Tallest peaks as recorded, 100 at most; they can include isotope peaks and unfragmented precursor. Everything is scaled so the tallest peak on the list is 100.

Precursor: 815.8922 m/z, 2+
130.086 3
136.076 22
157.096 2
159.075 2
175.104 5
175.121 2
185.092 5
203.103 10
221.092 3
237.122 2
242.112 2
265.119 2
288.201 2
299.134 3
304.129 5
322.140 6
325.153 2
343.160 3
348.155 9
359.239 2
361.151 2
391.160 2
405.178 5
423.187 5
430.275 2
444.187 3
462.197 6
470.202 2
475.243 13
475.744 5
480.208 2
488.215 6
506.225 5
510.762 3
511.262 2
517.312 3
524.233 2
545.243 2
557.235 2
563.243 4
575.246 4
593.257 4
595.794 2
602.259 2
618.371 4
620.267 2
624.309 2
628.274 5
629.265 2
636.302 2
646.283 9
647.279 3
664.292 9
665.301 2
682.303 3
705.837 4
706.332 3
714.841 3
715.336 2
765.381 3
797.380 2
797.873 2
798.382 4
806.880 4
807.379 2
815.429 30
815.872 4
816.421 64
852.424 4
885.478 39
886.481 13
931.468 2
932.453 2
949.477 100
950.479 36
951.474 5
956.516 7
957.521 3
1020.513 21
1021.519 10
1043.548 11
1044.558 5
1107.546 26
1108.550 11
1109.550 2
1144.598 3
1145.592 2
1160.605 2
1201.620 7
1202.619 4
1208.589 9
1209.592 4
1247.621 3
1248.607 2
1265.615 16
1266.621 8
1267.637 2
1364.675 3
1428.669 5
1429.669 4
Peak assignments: y1 = 175.121, y2 = 288.201, y3 = 359.239, y4 = 430.275, y5 = 517.312, y7 = 765.381, y8 = 852.424, y9 = 949.477, y9++ = 475.243, y10 = 1020.513, y10++ = 510.762, y11 = 1107.546, y12 = 1208.589, y13 = 1265.615, y14 = 1428.669, y14++ = 714.841, b2 = 203.103, b4 = 423.187, b5 = 524.233, b7 = 682.303, y9-CH4SO = 885.478, y9-H2O = 931.468, y9-NH3 = 932.453, y10-CH4SO = 956.516, y11-CH4SO = 1043.548, y12-CH4SO = 1144.598, y12-H2O++ = 595.794, y13-CH4SO = 1201.620, y13-H2O = 1247.621, y13-NH3 = 1248.607, y13-H2O++ = 624.309, y14-CH4SO = 1364.675, y14-H2O++ = 705.837, b2-H2O = 185.092, b3-H2O = 348.155, b4-H2O = 405.178, b5-H2O = 506.225, b6-H2O = 593.257, b7-H2O = 664.292, p-H2O++ = 806.880, internal GT = 159.075, internal YG = 221.092, internal TY-CO = 237.122, internal TY = 265.119, internal TYG-H2O = 304.129, internal TYG = 322.140, internal SAPS = 343.160, Y immonium = 136.076, y9++ 13C = 475.744, y10++ 13C = 511.262, b7-H2O 13C = 665.301, y14-H2O++ 13C = 706.332, y14++ 13C = 715.336, p-H2O++ 13C = 807.379, y9-CH4SO 13C = 886.481, y9 13C = 950.479, y10-CH4SO 13C = 957.521, y10 13C = 1021.519, y11-CH4SO 13C = 1044.558, y11 13C = 1108.550, y11 13C2 = 1109.550, y12-CH4SO 13C = 1145.592, y13-CH4SO 13C = 1202.619, y12 13C = 1209.592, y13 13C = 1266.621, y14 13C = 1429.669
Best hit: TTYGTSAPSM[Oxidation]TSAALR
Match probability: 0.99
Modifications: oxidation on M10 | Elemental formula: C67H111N19O26S | Calculated monoisotopic mass: 1629.7668 Da | Intensity explained: 73% | Backbone bonds with an ion: 13 of 15 | Protein: Aflatoxin B1 aldehyde reductase member 2 (Akr7a2, Q8CG45) | Position in protein: 290-305 | Taxon: Rattus norvegicus | Precursor neutral mass: 1629.770 Da

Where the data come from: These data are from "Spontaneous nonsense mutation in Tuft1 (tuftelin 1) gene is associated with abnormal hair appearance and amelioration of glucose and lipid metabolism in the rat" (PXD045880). In terms of species, the sample is from Rattus norvegicus. Sample conditions: strain: BXH6 recombinant inbred; material: liver; genotype: wild type. Proteolysis was carried out with trypsin. How were the spectra acquired? On Orbitrap Exploris 480, using HCD.